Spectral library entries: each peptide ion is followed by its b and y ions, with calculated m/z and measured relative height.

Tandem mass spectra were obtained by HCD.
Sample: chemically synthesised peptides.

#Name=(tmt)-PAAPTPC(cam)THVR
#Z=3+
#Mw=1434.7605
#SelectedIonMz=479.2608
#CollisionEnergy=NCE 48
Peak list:
175.119; 310 "y1"
206.127; 20 "y3++"
274.187; 60 "y2"
327.223; 40 "b1"
398.260; 1000 "b2"
411.246; 50 "y3"
469.297; 670 "b3"
512.294; 60 "y4"
566.350; 10 "b4"
667.398; 10 "b5"
672.325; 70 "y5"
769.377; 60 "y6"

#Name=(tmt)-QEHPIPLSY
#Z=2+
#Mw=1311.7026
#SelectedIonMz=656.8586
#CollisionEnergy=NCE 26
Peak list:
182.081; 10 "y1"
269.113; 70 "y2"
358.229; 10 "b1"
361.195; 40 "b4++"
382.197; 20 "y3"
417.737; 260 "b5++"
466.264; 40 "b6++"
479.250; 570 "y4"
487.271; 70 "b2"
522.806; 140 "b7++"
566.322; 40 "b8++"
624.330; 330 "b3"
689.387; 30 "y6"
721.383; 100 "b4"
834.467; 1000 "b5"
1044.604; 10 "b7"

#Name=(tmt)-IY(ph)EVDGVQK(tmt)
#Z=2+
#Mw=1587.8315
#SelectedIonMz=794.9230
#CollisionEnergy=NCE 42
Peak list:
343.254; 910 "b1"
376.276; 860 "y1"
504.334; 710 "y2"
586.284; 340 "b2"
603.403; 130 "y3"
660.424; 1000 "y4"
715.327; 670 "b3"
775.451; 300 "y5"
814.395; 270 "b4"
874.520; 150 "y6"
929.422; 610 "b5"
986.443; 270 "b6"
1085.512; 110 "b7"

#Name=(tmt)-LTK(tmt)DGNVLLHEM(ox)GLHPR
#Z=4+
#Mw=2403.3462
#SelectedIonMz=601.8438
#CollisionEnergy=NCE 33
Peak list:
175.119; 130 "y1"
205.119; 10 "y3++"
272.172; 190 "y2"
343.254; 50 "b1"
401.284; 40 "b3++"
409.231; 80 "y3"
444.302; 10 "b2"
458.797; 210 "b4++"
487.308; 130 "b5++"
496.740; 80 "y8++"
517.320; 50 "b10+++"
522.315; 40 "y4"
544.329; 1000 "b6++"
553.282; 20 "y9++"
560.335; 90 "b11+++"
579.336; 210 "y5"
593.863; 900 "b7++"
609.346; 30 "b12+++"
650.405; 860 "b8++"
706.948; 450 "b9++"
726.372; 70 "y6"
775.477; 20 "b10++"
839.998; 20 "b11++"
855.414; 80 "y7"
913.516; 10 "b12++"
992.473; 50 "y8"
1087.651; 20 "b6"
1105.557; 20 "y9"
1186.720; 20 "b7"
1299.804; 20 "b8"

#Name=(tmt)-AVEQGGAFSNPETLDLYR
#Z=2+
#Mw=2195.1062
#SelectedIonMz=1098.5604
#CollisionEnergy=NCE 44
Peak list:
175.119; 470 "y1"
301.207; 1000 "b1"
338.182; 110 "y2"
400.276; 410 "b2"
451.266; 560 "y3"
529.318; 350 "b3"
566.293; 60 "y4"
657.377; 150 "b4"
679.377; 40 "y5"
714.398; 110 "b5"
771.420; 260 "b6"
780.425; 90 "y6"
842.457; 250 "b7"
989.525; 90 "b8"
1006.520; 90 "y8"
1076.557; 40 "b9"
1120.563; 10 "y9"
1190.600; 50 "b10"
1207.595; 20 "y10"
1539.744; 10 "y14"

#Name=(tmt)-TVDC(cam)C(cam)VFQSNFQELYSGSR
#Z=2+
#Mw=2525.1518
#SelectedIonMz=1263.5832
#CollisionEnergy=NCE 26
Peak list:
406.204; 143 "y4"
430.286; 286 "b2"
545.313; 1000 "b3"
569.268; 143 "y5"
682.352; 143 "y6"
964.443; 143 "b6"
1239.570; 143 "b8"

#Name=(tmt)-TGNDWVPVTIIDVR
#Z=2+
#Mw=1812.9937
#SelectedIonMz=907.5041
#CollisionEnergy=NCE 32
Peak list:
175.119; 110 "y1"
274.187; 1000 "y2"
331.218; 60 "b1"
388.239; 20 "b2"
389.214; 20 "y3"
502.282; 40 "b3"
615.382; 10 "y5"
617.309; 380 "b4"
716.430; 20 "y6"
803.389; 160 "b5"
902.457; 390 "b6"
912.551; 200 "y8"
1011.620; 40 "y9"
1098.578; 30 "b8"
1197.699; 150 "y10"
1199.626; 20 "b9"
1312.726; 30 "y11"
1425.794; 10 "b11"
1426.769; 10 "y12"
1483.790; 30 "y13"
1540.821; 160 "b12"
1639.889; 20 "b13"

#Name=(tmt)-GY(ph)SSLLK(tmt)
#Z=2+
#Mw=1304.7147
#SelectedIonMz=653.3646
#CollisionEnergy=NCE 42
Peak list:
287.192; 290 "b1"
376.276; 1000 "y1"
489.360; 460 "y2"
530.221; 210 "b2"
602.444; 200 "y3"
617.253; 130 "b3"
689.476; 160 "y4"
704.285; 230 "b4"
776.508; 120 "y5"
817.369; 320 "b5"
930.453; 300 "b6"
1019.538; 30 "y6"